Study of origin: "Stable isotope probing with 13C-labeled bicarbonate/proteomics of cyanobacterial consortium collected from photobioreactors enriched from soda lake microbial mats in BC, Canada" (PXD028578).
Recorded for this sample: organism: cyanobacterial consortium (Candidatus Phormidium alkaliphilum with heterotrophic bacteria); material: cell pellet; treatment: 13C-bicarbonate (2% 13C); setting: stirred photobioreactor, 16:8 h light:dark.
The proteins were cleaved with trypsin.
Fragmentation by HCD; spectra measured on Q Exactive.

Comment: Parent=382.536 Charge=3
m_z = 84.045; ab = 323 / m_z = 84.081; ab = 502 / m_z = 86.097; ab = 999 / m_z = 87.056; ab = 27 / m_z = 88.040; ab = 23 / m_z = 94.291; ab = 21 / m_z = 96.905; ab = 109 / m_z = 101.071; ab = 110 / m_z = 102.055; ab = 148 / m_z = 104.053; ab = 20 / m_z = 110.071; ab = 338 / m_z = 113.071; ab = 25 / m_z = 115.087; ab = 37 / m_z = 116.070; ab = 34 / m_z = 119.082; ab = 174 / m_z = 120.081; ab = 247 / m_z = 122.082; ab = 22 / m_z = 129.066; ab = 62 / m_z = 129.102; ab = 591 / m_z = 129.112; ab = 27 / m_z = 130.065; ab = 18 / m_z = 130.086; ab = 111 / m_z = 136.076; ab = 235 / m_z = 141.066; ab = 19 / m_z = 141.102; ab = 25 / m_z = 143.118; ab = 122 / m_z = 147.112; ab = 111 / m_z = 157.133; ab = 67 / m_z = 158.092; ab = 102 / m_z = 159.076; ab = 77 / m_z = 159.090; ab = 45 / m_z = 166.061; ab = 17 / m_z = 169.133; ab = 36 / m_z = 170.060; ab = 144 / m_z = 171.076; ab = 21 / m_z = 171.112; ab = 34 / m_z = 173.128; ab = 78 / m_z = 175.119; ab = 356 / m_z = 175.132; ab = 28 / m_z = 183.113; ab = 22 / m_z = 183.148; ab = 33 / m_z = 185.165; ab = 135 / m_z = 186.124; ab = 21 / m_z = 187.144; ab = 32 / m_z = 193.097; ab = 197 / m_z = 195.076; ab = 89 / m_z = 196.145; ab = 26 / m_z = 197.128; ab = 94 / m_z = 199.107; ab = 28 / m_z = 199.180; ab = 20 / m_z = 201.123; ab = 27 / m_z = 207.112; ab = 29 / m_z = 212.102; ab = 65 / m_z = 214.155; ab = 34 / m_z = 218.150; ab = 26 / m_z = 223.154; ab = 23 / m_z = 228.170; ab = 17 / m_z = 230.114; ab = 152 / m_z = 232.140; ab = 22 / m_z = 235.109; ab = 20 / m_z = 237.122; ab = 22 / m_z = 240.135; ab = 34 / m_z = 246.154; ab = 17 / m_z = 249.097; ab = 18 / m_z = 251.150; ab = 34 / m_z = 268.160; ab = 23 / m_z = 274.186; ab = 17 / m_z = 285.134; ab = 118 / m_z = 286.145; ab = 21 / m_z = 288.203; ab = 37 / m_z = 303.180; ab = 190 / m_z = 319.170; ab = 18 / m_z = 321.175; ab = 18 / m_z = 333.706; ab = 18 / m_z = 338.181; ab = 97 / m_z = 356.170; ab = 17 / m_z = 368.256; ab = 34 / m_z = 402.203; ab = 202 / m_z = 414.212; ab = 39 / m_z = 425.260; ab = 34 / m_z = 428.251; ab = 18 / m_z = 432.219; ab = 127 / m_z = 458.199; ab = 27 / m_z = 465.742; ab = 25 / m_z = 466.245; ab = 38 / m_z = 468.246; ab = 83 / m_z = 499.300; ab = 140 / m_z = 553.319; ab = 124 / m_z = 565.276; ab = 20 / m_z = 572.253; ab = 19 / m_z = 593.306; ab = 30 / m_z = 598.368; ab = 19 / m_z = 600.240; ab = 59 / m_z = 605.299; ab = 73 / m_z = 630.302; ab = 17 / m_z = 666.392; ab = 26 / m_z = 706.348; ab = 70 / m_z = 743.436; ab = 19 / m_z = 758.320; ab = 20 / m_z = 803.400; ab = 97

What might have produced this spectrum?
#1 TQIPTHFSSK	99%

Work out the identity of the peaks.
147.112 (y1 +K), 321.175 (y3 +SS), 468.246 (y4 +F), 605.299 (y5 +H), 706.348 (y6 +T), 803.400 (y7 +P), 402.203 (y7^2+), 230.114 (b2 +TQ), 129.102 (y1-H2O), 130.086 (y1-NH3), 212.102 (b2-H2O), 84.045 (imm. Q-NH3), 84.081 (imm. K-NH3), 86.097 (imm. L/I), 101.071 (imm. Q), 110.071 (imm. H), 120.081 (imm. F)

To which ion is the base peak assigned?
Ion: imm. L/I. m/z: 86.097. Corresponds to the immonium ion of leucine or isoleucine.